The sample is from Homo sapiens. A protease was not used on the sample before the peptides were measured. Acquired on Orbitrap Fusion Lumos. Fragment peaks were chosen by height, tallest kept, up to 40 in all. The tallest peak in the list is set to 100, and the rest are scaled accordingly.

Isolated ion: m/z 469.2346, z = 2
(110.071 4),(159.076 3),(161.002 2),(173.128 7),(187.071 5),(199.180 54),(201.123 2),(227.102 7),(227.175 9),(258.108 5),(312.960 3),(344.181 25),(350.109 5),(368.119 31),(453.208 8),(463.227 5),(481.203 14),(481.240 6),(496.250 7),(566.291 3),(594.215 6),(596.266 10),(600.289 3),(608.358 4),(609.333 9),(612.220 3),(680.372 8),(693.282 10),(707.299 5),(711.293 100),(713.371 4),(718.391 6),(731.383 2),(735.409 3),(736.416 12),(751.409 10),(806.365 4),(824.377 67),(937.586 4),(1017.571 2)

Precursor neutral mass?
With 1.00728 as the proton mass, (m/z − 1.00728) × 2 = 936.455 Da.

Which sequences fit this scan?
IIDDHPEV
Match probability: 99%
Other candidates: none found

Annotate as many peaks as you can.
110.071 is imm H, 199.180 is a2, 227.102 is int. PE, 227.175 is b2, 344.181 is y3, 368.119 is int. DDH, 463.227 is y4-H2O, 481.203 is int. IDDH, 481.240 is y4, 596.266 is y5, 693.282 is y6-H2O, 711.293 is y6, 806.365 is y7-H2O, 824.377 is y7
Further peaks fit a co-eluting peptide: GEAAISRSF, 2+, precursor 469.24. Ions: 187.071 is b2, 258.108 is b3, 496.250 is y4, 609.333 is y5, 680.372 is y6, 751.409 is y7